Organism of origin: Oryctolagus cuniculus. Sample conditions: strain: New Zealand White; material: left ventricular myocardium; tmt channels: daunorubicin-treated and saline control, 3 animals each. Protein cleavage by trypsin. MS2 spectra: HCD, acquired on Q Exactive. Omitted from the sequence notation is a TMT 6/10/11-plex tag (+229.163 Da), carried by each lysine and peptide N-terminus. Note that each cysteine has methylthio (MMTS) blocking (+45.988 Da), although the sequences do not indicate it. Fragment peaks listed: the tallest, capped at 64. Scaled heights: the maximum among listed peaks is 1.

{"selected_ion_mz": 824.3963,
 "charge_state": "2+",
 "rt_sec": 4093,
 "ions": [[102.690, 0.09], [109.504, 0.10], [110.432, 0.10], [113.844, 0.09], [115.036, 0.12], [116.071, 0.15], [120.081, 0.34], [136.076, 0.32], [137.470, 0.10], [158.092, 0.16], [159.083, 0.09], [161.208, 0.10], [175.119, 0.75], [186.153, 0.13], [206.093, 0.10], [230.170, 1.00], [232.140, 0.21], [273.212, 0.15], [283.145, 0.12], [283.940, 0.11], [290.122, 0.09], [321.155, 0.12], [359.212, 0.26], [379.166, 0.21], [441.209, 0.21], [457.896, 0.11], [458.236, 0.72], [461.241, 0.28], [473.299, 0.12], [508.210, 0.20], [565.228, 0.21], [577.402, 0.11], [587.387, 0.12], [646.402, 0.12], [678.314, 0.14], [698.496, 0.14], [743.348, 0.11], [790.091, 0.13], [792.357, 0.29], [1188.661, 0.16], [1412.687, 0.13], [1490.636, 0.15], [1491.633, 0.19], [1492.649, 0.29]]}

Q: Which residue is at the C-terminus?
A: It is arginine (R).

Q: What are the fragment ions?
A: 230.170 tag ion; 175.119 y1; 120.081 immonium F; 136.076 immonium Y; 792.357 b5; 565.228 b3; 379.166 b1; 508.210 b2; 158.092 y1-NH3; 678.314 b4; 321.155 y2-NH3; 743.348 y6

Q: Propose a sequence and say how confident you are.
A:
1) CEGINISGNFYR (99%)